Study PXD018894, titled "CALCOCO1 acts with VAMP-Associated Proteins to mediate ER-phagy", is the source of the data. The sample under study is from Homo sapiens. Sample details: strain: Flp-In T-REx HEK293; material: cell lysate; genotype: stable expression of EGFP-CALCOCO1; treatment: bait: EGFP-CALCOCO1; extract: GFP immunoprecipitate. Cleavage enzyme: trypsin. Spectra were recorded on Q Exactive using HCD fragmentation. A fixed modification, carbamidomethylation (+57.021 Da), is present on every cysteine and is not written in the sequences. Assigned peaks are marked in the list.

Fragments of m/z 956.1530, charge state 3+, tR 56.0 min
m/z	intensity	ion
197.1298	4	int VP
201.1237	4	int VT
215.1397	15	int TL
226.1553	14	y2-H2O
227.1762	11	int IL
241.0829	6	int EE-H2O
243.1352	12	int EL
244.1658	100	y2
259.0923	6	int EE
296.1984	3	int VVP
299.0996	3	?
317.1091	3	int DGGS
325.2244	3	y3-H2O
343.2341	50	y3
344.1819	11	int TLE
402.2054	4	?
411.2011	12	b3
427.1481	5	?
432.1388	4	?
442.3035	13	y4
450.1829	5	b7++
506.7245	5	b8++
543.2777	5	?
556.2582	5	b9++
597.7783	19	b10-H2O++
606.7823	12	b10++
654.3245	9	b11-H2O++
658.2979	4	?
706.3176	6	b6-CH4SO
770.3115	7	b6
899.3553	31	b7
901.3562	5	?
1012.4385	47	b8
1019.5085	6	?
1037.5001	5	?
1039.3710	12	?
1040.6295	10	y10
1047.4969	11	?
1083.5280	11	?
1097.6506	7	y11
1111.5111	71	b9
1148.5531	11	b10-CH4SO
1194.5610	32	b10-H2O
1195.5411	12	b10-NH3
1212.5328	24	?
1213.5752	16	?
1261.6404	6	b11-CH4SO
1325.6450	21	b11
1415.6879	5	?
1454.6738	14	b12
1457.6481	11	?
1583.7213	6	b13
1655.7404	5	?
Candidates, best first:
* (+27.99)-EPRPM(+15.99)DELVTLEEADGGSDILLVVPK (0.80)
Measured neutral mass: 2865.437 Da